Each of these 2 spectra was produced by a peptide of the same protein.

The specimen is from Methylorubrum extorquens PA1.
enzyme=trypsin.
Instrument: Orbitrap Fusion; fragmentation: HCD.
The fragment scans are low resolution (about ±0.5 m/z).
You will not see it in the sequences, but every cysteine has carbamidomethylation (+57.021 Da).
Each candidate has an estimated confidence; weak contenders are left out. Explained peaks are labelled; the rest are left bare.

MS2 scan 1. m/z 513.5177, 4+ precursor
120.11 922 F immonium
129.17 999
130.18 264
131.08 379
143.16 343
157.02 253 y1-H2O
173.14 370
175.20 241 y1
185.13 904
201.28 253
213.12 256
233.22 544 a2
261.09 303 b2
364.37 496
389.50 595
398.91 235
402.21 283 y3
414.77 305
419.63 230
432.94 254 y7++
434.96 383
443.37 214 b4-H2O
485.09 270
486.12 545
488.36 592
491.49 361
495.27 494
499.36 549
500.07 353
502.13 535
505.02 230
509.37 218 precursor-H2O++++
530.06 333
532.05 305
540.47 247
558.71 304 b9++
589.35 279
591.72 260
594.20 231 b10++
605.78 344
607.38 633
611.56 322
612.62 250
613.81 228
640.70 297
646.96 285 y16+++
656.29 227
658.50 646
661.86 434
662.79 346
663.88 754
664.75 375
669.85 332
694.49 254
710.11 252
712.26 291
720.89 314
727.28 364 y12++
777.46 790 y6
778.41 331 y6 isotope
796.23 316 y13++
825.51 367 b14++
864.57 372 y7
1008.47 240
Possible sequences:
1) LFTVHYHAFASPDYVKR (prob. 0.99)

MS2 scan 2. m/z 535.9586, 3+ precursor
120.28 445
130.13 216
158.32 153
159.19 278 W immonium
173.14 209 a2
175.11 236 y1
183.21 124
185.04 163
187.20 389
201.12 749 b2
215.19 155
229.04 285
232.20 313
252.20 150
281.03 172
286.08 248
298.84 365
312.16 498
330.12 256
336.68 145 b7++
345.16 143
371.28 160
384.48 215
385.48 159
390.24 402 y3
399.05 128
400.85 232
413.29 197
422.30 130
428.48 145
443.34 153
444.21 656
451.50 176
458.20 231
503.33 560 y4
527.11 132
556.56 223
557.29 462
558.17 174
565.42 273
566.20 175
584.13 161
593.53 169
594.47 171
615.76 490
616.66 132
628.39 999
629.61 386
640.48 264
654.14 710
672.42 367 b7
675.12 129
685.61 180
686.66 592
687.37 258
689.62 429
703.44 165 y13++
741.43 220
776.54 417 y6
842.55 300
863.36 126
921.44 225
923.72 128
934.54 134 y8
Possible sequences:
1) VTTTVGLGTSWLSQR (prob. 0.99)

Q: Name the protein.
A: LysR family transcriptional regulator (BK022_18770, A0A1S1NXM7).

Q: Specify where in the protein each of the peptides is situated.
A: VTTTVGLGTSWLSQR (95-109), LFTVHYHAFASPDYVKR (157-173).

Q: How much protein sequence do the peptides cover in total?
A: They cover 11% of the protein, 32 of its 296 residues.